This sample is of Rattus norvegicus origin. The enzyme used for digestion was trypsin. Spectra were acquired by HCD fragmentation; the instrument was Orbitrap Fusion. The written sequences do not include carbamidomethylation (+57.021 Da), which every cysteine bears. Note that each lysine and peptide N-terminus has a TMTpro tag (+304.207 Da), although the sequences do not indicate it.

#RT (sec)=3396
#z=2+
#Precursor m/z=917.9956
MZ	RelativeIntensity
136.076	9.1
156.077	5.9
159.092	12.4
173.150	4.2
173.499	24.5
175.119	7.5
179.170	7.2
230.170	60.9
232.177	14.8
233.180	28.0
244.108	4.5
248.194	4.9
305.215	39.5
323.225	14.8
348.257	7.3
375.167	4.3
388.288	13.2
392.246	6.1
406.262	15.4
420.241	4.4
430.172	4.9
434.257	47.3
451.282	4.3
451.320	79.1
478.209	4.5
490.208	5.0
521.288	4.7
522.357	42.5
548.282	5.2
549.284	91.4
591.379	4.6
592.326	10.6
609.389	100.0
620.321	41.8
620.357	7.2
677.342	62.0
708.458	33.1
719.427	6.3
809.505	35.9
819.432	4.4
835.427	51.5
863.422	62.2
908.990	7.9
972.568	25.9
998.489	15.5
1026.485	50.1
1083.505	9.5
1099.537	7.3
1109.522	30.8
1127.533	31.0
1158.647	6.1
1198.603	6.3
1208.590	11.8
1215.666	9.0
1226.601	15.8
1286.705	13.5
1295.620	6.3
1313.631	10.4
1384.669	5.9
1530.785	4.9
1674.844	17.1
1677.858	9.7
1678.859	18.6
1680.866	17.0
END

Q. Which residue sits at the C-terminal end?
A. Lysine, symbol K.

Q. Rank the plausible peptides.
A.
1. EDAGWYTVSAK (prob. 0.99)

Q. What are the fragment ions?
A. 451.32: y_1, 522.36: y_2, 609.39: y_3, 708.46: y_4, 809.51: y_5, 972.57: y_6, 1158.65: y_7, 1215.67: y_8, 1286.71: y_9, 434.26: b_1, 549.28: b_2, 620.32: b_3, 677.34: b_4, 863.42: b_5, 1026.49: b_6, 1127.53: b_7, 1226.60: b_8, 1313.63: b_9, 1384.67: b_10, 591.38: y_3-H2O, 1109.52: b_7-H2O, 1208.59: b_8-H2O, 1295.62: b_9-H2O, 406.26: a_1, 521.29: a_2, 592.33: a_3, 835.43: a_5, 998.49: a_6, 1099.54: a_7, 1198.60: a_8, 908.99: precursor-H2O^2, 244.11: int. GW, 430.17: int. DAGW, 478.21: int. AGWY, 136.08: Y immonium, 159.09: W immonium, 305.22: tag ion

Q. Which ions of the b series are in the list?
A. b1, b2, b3, b4, b5, b6, b7, b8, b9 and b10.

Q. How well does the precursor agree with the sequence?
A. theoretical_mz=917.9952; error=+0.5 ppm.

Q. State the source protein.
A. Palladin (Palld, P0C5E3), residues 578 to 588.